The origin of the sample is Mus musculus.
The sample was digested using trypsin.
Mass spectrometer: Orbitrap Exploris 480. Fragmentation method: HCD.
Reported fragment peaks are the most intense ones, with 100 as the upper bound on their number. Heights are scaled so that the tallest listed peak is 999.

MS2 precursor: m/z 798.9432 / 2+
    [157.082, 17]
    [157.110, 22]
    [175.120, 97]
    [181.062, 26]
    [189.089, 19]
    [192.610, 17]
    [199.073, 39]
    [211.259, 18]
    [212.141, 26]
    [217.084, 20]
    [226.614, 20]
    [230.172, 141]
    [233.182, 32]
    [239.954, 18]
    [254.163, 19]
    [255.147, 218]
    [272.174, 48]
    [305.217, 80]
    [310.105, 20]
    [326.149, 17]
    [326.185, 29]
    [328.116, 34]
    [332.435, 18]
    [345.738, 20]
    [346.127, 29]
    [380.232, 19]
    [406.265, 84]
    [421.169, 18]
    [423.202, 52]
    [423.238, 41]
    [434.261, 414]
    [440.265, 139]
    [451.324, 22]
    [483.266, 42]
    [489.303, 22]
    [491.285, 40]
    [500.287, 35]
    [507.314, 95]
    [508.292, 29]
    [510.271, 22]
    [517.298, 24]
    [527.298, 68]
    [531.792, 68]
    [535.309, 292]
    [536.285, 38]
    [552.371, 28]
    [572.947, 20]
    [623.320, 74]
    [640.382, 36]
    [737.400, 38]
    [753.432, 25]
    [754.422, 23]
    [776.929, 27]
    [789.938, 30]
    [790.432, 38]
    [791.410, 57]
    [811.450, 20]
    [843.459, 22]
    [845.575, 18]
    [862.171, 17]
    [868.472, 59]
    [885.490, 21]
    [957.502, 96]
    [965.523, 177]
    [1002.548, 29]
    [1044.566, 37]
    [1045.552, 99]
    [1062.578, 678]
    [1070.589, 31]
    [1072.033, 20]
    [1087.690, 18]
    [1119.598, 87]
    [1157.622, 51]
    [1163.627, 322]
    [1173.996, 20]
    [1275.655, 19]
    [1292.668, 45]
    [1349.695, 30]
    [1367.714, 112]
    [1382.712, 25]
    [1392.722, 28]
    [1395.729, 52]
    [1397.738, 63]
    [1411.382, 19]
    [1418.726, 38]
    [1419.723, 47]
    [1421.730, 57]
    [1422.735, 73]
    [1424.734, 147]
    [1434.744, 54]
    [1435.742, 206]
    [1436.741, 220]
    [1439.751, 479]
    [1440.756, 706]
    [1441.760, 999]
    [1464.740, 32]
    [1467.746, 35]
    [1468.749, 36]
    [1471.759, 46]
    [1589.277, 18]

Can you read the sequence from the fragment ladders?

A precursor at m/z 798.9432 with charge 2+ means a neutral mass of 1595.872 Da.

With water plus a proton (19.018) as the starting point, the y ladder from the C-terminus reads:
y1 175.120: +156.102 = R
y2 272.174: +97.054 = P
y4 440.265: +168.091 = a mass that would fit A + P
y5 527.298: +87.033 = S
y6 640.382: +113.084 = L/I
y7 754.422: +114.040 = N
y8 811.450: +57.028 = G
y9 868.472: +57.022 = G
y10 965.523: +97.051 = P
y11 1062.578: +97.055 = P
y12 1163.627: +101.049 = T
What is left from the last y ion to MH+: 433.25 = E with the terminal +304.21

b series read N-terminus first; origin at a proton (1.007):
b1 434.261: +433.254 = E with the terminal +304.21
b2 535.309: +101.048 = T
b 843.459: +308.150 = unidentified residues
b 957.502: +114.043 = N
b 1070.589: +113.087 = L/I
b 1157.622: +87.033 = S

From these steps alone: (tmtpro)-ETPPGGNLS<168.091>PR. I and L are not distinguished.

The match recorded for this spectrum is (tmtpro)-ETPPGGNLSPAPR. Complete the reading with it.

Gap 168.091 -> PA (168.090)
The peptide's calculated mass is 1595.859 Da.

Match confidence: 0.99
Ion assignments:
  157.110 y_1-H2O+
  175.120 y_1+
  254.163 y_2-H2O+
  255.147 y_2-NH3+
  272.174 y_2+
  305.217 whole tag
  326.149 internal-PGGN
  326.185 y_3-NH3+
  406.265 a_1+
  423.202 internal-PPGGN
  423.238 y_4-NH3+
  434.261 b_1+
  440.265 y_4+
  483.266 y_10++
  507.314 a_2+
  510.271 y_5-NH3+
  517.298 b_2-H2O+
  527.298 y_5+
  531.792 y_11++
  535.309 b_2+
  536.285 internal-PPGGNL
  640.382 y_6+
  737.400 y_7-NH3+
  754.422 y_7+
  789.938 p-H2O++
  790.432 p-NH3++
  811.450 y_8+
  843.459 b_6+
  868.472 y_9+
  957.502 b_7+
  965.523 y_10+
  1044.566 y_11-H2O+
  1045.552 y_11-NH3+
  1062.578 y_11+
  1070.589 b_8+
  1157.622 b_9+
  1163.627 y_12+